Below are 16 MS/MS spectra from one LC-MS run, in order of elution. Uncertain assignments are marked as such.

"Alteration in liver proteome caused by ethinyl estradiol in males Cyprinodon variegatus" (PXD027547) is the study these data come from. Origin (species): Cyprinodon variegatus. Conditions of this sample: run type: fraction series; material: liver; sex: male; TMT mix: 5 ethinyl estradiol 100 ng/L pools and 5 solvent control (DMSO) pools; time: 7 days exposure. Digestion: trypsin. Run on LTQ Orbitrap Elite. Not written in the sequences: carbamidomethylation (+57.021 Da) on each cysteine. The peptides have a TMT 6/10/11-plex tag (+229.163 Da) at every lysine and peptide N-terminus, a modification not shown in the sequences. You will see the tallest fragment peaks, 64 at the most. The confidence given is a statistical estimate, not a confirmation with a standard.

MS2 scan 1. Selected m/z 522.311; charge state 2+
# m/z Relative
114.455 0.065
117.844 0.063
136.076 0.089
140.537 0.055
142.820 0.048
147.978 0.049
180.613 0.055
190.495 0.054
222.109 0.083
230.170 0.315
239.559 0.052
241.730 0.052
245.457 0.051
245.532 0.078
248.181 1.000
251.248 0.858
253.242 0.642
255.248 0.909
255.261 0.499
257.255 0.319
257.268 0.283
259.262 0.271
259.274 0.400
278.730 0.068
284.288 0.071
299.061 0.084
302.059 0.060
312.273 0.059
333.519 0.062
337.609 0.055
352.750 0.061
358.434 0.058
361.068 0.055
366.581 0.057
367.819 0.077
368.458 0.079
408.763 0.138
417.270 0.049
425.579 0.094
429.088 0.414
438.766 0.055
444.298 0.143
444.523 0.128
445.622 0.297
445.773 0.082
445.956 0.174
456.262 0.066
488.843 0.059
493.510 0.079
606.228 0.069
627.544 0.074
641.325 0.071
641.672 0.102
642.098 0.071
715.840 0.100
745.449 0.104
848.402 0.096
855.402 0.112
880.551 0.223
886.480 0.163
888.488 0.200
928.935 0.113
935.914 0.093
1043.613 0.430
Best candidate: unassigned

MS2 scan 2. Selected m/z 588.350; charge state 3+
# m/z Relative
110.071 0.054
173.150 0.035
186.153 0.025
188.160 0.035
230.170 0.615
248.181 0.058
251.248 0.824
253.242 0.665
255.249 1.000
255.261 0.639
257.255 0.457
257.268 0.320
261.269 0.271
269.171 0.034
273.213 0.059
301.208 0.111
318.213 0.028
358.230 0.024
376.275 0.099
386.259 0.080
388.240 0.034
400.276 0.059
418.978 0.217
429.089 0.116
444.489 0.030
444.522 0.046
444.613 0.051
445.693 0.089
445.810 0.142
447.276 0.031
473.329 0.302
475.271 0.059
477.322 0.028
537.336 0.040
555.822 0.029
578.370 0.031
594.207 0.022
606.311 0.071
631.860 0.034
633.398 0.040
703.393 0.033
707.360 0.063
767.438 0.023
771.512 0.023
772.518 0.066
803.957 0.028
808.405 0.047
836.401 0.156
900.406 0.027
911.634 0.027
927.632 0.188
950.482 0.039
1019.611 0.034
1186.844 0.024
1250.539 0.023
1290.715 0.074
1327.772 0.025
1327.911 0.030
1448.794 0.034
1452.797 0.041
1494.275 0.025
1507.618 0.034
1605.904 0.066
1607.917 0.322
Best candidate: ASSMTEPKPK
Confidence in the match: probable
Competing matches: n/a
Calculated mass: 1762.0267 Da | Protein: Serine/threonine-protein phosphatase CPPED1 (A0A3Q2CI70) | Protein positions: 190-199
Assigned peaks: intact tag = 230.170 | a1 = 273.213 | b1 = 301.208 | y1 = 376.275 | b2 = 388.240 | a3 = 447.276 | y2 = 473.329 | b3 = 475.271 | b4 = 606.311 | b5 = 707.360 | a6 = 808.405 | b6 = 836.401 | y4 = 927.632 | b8 = 1290.715

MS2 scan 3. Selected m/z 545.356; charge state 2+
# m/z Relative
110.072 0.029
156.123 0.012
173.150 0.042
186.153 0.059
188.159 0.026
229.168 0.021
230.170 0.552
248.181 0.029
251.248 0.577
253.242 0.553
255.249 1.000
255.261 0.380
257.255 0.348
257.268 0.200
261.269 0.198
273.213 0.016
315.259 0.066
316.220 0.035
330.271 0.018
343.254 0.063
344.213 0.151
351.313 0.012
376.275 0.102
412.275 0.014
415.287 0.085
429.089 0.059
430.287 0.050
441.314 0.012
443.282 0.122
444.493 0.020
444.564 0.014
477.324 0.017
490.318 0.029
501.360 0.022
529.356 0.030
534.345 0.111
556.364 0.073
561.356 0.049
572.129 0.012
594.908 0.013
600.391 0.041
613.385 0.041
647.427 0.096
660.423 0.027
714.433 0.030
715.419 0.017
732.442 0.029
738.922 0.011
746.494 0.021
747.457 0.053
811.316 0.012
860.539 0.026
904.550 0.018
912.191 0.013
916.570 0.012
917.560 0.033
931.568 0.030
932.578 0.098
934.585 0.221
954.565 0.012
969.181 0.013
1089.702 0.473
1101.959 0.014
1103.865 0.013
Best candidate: VTVAGGK
Confidence in the match: unlikely
Competing matches: n/a
Assigned peaks: intact tag = 230.170 | y1 = 376.275 | b2-18 = 412.275 | y2-18 = 415.287 | b2 = 430.287 | y3 = 490.318 | a3 = 501.360 | b3 = 529.356 | y4 = 561.356 | b4 = 600.391 | y5 = 660.423 | b6 = 714.433 | parent = 1089.702

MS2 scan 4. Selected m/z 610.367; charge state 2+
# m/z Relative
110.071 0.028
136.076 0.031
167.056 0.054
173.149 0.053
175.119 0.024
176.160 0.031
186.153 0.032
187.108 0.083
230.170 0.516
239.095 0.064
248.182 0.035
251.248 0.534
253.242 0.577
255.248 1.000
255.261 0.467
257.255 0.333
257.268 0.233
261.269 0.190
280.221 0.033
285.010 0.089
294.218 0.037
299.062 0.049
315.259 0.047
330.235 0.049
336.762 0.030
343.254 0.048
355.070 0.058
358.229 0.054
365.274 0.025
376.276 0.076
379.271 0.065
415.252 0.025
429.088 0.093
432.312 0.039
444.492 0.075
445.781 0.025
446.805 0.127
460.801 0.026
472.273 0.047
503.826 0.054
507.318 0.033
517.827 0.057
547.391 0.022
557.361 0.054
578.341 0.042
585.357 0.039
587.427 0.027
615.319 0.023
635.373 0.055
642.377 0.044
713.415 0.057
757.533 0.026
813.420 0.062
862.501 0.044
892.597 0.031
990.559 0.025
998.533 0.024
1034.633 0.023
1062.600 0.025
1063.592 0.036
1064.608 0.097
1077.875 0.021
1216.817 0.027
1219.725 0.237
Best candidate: QGGLGAMK
Confidence in the match: probable
Competing matches: n/a
Calculated mass: 1218.7160 Da | Protein: Peroxiredoxin-1 (A0A3Q2E4Z2) | Protein positions: 94-101
Assigned peaks: intact tag = 230.170 | a1 = 330.235 | b1 = 358.229 | y1 = 376.276 | b2 = 415.252 | b3 = 472.273 | y2 = 507.318 | a4 = 557.361 | b4 = 585.357 | y4 = 635.373 | b5 = 642.377 | b6 = 713.415 | y7 = 862.501 | parent = 1219.725

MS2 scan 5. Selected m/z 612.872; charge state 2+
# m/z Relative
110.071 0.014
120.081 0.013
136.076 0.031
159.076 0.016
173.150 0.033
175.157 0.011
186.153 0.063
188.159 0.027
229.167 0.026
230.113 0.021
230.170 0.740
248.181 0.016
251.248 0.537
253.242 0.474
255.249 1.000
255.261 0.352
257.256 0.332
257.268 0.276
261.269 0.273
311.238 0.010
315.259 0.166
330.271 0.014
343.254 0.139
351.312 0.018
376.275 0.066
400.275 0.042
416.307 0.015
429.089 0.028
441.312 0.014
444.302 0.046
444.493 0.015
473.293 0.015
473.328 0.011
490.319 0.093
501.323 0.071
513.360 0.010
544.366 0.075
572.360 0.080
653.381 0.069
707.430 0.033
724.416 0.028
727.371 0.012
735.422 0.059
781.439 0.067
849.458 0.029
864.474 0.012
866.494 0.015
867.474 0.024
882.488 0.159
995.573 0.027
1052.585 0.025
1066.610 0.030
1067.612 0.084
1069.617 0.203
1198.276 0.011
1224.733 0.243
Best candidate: unassigned

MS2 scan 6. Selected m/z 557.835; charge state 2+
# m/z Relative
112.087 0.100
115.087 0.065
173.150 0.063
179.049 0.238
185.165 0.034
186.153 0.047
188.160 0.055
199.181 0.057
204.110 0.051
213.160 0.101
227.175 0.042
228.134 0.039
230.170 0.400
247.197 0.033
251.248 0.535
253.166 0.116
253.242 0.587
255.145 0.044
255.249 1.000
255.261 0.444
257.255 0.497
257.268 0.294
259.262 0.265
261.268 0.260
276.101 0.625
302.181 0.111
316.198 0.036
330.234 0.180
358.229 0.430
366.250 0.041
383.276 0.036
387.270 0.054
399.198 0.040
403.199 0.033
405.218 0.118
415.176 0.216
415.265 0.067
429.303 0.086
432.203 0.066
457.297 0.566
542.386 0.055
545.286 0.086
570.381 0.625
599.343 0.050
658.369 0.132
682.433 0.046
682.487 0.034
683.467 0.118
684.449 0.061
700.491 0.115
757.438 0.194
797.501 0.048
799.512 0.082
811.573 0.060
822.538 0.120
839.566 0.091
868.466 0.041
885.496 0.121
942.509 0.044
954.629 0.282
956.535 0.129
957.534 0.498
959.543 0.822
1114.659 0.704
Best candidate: no reliable match

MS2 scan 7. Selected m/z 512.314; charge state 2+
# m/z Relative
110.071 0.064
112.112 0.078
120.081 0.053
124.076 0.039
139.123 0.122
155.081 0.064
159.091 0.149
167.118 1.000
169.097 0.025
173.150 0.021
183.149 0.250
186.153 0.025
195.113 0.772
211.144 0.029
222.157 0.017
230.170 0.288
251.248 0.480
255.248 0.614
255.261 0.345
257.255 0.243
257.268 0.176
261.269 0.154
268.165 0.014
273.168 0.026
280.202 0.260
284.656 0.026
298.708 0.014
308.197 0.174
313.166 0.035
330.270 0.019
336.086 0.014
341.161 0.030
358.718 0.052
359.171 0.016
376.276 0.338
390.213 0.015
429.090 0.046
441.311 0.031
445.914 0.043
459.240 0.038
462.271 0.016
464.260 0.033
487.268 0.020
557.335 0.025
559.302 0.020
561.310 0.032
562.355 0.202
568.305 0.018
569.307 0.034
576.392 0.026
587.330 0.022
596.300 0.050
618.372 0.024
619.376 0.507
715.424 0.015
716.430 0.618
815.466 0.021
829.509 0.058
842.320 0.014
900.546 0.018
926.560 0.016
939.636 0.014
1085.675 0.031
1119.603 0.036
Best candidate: no confident match

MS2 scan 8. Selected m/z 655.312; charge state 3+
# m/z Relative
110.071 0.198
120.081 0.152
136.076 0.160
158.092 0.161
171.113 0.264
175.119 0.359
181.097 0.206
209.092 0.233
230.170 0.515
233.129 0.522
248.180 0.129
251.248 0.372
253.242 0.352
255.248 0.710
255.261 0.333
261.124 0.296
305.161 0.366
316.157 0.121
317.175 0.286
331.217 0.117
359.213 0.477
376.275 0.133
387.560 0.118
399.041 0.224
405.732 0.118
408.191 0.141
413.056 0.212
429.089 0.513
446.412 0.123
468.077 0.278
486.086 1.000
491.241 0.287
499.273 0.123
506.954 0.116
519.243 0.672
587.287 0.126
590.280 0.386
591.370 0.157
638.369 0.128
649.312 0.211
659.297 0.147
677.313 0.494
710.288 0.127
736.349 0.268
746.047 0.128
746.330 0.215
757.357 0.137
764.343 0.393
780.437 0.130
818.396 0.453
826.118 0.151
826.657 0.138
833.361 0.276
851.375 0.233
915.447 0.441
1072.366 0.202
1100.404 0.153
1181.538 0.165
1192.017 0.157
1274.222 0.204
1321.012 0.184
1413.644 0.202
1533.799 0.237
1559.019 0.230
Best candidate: ECASSSPTPYFWFR
Confidence in the match: confident
Competing matches: n/a
Calculated mass: 1962.9137 Da | Protein: Transporter (A0A3Q2CHI7) | Protein positions: 172-185
Assigned peaks: imm. F = 120.081 | imm. Y = 136.076 | y1-17 = 158.092 | y1 = 175.119 | intact tag = 230.170 | y2-17 = 305.161 | a1 = 331.217 | b1 = 359.213 | internal PYF = 408.191 | b2 = 519.243 | b3 = 590.280 | parent-18^3 = 649.312 | b4-18 = 659.297 | b4 = 677.313 | a5 = 736.349 | b5-18 = 746.330 | b5 = 764.343 | y5 = 818.396 | b6-18 = 833.361 | b6 = 851.375 | y6 = 915.447

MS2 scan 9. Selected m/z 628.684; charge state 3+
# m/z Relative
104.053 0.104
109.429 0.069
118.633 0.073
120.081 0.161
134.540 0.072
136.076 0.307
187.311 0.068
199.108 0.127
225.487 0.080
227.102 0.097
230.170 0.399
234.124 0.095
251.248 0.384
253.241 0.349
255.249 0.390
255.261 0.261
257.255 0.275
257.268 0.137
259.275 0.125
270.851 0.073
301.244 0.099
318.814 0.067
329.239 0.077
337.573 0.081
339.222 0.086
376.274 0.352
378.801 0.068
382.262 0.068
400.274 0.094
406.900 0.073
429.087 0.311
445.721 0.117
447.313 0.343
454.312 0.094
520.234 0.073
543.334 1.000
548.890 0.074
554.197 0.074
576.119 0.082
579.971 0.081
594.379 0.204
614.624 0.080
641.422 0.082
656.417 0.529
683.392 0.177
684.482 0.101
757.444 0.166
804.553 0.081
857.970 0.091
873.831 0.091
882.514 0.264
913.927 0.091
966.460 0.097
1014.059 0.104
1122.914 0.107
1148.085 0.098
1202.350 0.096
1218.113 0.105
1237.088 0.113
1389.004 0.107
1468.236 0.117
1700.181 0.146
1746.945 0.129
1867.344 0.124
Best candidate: VVDIPEMNYFAK
Confidence in the match: confident
Competing matches: n/a
Calculated mass: 1883.0269 Da | Protein: Long-chain-fatty-acid--CoA ligase (A0A3Q2FQY4) | Protein positions: 516-527
Assigned peaks: imm. M = 104.053 | imm. F = 120.081 | imm. Y = 136.076 | intact tag = 230.170 | a1 = 301.244 | b1 = 329.239 | y1 = 376.274 | y2 = 447.313 | b3 = 543.334 | y3 = 594.379 | b4 = 656.417 | y4 = 757.444 | b6 = 882.514

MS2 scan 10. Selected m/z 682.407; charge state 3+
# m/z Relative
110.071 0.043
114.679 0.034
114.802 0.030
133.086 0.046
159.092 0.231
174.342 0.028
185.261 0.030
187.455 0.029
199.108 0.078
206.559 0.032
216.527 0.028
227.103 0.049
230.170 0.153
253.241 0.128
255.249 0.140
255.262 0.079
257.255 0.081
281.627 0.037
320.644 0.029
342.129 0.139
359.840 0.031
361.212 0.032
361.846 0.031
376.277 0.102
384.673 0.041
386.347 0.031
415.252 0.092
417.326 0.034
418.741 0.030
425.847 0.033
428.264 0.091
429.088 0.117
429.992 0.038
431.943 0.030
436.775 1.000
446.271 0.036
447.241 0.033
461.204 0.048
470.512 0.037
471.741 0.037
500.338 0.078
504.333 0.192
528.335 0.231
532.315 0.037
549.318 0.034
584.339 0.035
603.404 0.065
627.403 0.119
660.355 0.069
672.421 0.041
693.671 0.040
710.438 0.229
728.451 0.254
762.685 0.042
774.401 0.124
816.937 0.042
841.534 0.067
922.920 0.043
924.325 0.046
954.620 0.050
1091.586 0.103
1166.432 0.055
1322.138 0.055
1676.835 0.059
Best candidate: ANIVTLLPEDFVQK
Confidence in the match: confident
Competing matches: n/a
Calculated mass: 2044.1974 Da | Protein: Hydroxysteroid (17-beta) dehydrogenase 3 (A0A3Q2CVR6) | Protein positions: 243-256
Assigned peaks: intact tag = 230.170 | internal PED = 342.129 | y1 = 376.277 | b2 = 415.252 | a3 = 500.338 | y2 = 504.333 | b3 = 528.335 | y3 = 603.404 | b4 = 627.403 | b5-18 = 710.438 | b5 = 728.451 | b6 = 841.534 | b7 = 954.620 | y7 = 1091.586

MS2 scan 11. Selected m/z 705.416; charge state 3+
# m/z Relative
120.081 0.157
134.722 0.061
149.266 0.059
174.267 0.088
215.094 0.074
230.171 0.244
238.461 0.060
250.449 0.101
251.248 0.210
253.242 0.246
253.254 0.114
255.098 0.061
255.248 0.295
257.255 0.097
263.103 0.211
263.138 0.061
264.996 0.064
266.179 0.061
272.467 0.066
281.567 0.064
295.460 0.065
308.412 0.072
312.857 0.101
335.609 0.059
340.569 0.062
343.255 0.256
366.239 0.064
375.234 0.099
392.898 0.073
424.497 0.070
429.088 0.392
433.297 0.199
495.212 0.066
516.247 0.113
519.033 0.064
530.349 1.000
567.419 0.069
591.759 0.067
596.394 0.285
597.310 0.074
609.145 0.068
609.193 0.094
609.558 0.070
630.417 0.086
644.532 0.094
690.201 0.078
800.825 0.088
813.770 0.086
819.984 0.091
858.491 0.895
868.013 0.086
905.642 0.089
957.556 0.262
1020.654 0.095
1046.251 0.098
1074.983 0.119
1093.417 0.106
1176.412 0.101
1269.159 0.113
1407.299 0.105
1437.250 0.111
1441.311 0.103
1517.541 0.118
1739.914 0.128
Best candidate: LPGVFDVITAQDVPGK
Confidence in the match: probable
Competing matches: n/a
Calculated mass: 2113.2189 Da
Assigned peaks: imm. F = 120.081 | intact tag = 230.171 | b1 = 343.255 | y2 = 433.297 | internal PGVFD = 516.247 | y3 = 530.349 | b4 = 596.394 | b6 = 858.491 | b7 = 957.556

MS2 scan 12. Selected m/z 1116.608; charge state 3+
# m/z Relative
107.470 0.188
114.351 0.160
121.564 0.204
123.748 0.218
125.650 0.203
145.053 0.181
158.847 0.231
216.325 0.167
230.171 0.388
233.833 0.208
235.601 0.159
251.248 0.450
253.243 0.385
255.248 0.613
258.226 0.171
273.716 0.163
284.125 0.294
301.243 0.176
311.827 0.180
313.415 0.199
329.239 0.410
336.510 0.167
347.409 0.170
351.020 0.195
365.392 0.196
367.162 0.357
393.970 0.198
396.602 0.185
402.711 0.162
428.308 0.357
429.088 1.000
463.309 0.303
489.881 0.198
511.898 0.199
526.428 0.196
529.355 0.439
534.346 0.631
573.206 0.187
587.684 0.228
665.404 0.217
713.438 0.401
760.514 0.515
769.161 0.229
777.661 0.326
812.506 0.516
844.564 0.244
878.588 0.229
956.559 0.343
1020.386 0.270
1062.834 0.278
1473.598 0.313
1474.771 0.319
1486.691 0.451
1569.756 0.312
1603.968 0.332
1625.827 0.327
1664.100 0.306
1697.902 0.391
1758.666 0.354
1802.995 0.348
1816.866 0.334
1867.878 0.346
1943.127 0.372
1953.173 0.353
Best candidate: VVTPSVGSQTSSNPGETVQQDFILLASK
Confidence in the match: probable
Competing matches: n/a
Calculated mass: 3346.8026 Da | Protein: Acyl-CoA thioesterase 11 (A0A3Q2DA41) | Protein positions: 182-209
Assigned peaks: intact tag = 230.171 | internal PGE = 284.125 | a1 = 301.243 | b1 = 329.239 | b2 = 428.308 | y2 = 463.309 | b3 = 529.355 | y3 = 534.346 | b5 = 713.438 | y5 = 760.514 | b6 = 812.506 | b8 = 956.559

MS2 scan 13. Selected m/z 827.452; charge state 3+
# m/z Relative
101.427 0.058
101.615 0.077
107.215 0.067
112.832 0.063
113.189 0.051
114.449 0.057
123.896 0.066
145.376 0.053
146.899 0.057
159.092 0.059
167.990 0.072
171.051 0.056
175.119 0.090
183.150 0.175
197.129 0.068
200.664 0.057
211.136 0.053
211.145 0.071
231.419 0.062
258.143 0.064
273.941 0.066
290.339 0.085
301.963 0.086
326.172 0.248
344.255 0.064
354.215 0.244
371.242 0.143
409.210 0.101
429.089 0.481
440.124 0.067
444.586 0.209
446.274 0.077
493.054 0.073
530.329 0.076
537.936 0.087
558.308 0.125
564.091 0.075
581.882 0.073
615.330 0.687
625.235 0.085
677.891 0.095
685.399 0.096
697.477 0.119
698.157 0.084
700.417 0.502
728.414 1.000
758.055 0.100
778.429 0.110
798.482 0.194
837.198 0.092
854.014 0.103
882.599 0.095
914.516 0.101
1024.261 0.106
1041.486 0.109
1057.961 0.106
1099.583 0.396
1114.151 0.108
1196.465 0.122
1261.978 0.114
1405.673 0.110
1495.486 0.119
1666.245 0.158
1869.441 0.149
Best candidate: GSPSGLPIDTVQWDLSNLPVR
Confidence in the match: probable
Competing matches: n/a
Calculated mass: 2479.3274 Da | Protein: THUMP domain containing 3 (A0A3Q2FBY0) | Protein positions: 356-376
Assigned peaks: imm. W = 159.092 | y1 = 175.119 | internal SGL = 258.143 | internal PID = 326.172 | y3-17 = 354.215 | y3 = 371.242 | b4 = 558.308 | b5 = 615.330 | y6 = 685.399 | a6 = 700.417 | b6 = 728.414 | y7 = 798.482 | y9 = 1099.583

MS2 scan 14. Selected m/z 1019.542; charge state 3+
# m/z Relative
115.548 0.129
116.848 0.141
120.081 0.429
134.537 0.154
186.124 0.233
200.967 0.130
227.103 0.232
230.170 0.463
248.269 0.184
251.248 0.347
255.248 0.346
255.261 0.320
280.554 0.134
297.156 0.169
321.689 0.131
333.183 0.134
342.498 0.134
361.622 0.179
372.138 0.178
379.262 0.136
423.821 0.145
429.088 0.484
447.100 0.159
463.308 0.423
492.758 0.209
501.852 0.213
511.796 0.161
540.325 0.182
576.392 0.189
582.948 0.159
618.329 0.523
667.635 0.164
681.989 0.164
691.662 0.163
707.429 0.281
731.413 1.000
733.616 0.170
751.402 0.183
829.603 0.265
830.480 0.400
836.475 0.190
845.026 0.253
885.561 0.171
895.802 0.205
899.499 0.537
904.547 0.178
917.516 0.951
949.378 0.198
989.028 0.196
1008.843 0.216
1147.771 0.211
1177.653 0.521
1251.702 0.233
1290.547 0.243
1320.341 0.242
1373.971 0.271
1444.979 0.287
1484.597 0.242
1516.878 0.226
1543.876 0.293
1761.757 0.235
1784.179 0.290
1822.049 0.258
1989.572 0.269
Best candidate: EASTLVSFIYPAQNPELMEMLSK
Confidence in the match: probable
Competing matches: n/a
Calculated mass: 3055.6016 Da | Protein: NAD(P) transhydrogenase, mitochondrial (A0A3Q2D1J0) | Protein positions: 148-170
Assigned peaks: imm. F = 120.081 | intact tag = 230.170 | internal PAQ = 297.156 | y2 = 463.308 | y3 = 576.392 | b4 = 618.329 | y4 = 707.429 | b5 = 731.413 | b6 = 830.480 | y5 = 836.475 | b7-18 = 899.499 | b7 = 917.516

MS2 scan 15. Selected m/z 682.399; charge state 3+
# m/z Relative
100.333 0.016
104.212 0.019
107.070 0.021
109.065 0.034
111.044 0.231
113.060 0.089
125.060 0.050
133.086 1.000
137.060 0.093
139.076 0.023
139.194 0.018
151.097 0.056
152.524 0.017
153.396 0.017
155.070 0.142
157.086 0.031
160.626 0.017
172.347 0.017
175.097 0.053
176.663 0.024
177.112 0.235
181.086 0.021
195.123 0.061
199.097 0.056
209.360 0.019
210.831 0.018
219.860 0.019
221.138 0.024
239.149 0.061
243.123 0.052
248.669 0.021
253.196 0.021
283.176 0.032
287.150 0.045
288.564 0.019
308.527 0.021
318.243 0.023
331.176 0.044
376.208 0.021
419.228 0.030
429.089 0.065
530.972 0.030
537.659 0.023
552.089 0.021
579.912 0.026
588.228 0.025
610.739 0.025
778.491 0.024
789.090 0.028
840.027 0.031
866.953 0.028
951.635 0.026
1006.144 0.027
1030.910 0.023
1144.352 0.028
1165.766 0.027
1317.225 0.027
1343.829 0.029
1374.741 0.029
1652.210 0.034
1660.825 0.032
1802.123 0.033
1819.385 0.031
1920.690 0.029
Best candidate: none found

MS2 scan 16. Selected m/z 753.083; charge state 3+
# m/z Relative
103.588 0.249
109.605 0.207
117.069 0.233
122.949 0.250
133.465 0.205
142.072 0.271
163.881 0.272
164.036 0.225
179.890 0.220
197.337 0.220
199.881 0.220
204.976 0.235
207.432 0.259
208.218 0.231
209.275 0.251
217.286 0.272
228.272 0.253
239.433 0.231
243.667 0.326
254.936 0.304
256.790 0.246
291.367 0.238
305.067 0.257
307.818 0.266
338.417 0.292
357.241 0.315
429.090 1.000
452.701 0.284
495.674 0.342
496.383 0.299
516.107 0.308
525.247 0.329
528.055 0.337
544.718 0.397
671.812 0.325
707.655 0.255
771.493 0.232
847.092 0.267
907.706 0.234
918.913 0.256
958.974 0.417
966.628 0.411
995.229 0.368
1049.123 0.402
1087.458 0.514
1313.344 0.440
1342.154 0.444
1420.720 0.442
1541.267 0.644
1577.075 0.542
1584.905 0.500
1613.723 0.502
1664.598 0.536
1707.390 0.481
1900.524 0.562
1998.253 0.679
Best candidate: none found